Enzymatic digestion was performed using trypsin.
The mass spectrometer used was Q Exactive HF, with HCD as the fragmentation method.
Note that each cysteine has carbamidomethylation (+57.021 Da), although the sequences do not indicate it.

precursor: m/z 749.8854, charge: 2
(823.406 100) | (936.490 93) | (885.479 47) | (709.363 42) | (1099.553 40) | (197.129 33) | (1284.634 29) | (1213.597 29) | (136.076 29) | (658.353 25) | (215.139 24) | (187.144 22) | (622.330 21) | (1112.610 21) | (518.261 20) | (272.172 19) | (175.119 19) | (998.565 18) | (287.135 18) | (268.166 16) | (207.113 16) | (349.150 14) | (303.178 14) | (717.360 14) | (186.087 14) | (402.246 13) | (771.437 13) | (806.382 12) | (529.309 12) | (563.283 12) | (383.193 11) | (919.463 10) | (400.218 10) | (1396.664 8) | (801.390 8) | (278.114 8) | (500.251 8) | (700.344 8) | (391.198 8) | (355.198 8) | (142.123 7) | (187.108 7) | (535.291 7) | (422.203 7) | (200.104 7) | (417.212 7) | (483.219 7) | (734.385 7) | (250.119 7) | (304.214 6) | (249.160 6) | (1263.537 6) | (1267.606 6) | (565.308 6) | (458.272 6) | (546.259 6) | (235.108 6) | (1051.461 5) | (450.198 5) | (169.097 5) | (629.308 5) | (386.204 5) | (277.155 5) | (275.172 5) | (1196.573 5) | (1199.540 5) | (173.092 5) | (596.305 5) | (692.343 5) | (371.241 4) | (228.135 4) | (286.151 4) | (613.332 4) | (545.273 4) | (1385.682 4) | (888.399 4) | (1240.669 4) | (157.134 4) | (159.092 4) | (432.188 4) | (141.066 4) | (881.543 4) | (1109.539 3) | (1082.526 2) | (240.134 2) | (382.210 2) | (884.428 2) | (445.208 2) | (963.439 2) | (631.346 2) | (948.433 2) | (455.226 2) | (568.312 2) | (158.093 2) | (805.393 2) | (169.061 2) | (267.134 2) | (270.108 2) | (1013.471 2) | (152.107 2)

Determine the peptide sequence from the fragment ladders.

The precursor's neutral mass is 1497.756 Da, given m/z 749.8854 and charge 2+.

y ladder as read from the C-terminus, with water plus a proton (19.018) as the base:
y1 175.119: +156.101 = R
y2 303.178: +128.059 = Q
y3 402.246: +99.068 = V
y4 565.308: +163.062 = Y
y5 622.330: +57.022 = G
y6 709.363: +87.033 = S
y7 823.406: +114.043 = N
y8 936.490: +113.084 = L/I
y9 1099.553: +163.063 = Y
y10 1213.597: +114.044 = N
y11 1284.634: +71.037 = A
y12 1385.682: +101.048 = T
The gap from the last y ion to the whole peptide (MH+) is 113.08, which corresponds to L/I

Take a proton (1.007) as the start and read the b series from the N-terminus:
b2 215.139: +214.132 = a gap (could be L/I + T, in either order)
b4 400.218: +185.079 = a gap (could be A + N, or G + Q, in either order)
b5 563.283: +163.065 = Y

The matched peptide is LTANYLNSGYVQR, calculated mass 1497.758 Da. Caveat: nothing in these steps tells L from I.

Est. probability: 99%
Peak identities: 136.076 is immonium Y, 158.093 is y1-NH3, 173.092 is int TA, 175.119 is y1, 186.087 is int AN, 187.144 is a2, 197.129 is b2-H2O, 215.139 is b2, 228.135 is int LN, 249.160 is int YL-CO, 250.119 is int NY-CO, 268.166 is b3-H2O, 277.155 is int YL, 278.114 is int NY, 286.151 is y2-NH3, 287.135 is int TAN, 303.178 is y2, 349.150 is int ANY, 382.210 is b4-H2O, 383.193 is b4-NH3, 391.198 is int NYL, 400.218 is b4, 402.246 is y3, 450.198 is int TANY, 535.291 is a5, 545.273 is b5-H2O, 546.259 is b5-NH3, 563.283 is b5, 565.308 is y4, 622.330 is y5, 658.353 is b6-H2O, 692.343 is y6-NH3, 709.363 is y6, 805.393 is y7-H2O, 806.382 is y7-NH3, 823.406 is y7, 919.463 is y8-NH3, 936.490 is y8, 1082.526 is y9-NH3, 1099.553 is y9, 1213.597 is y10, 1267.606 is y11-NH3, 1284.634 is y11, 1385.682 is y12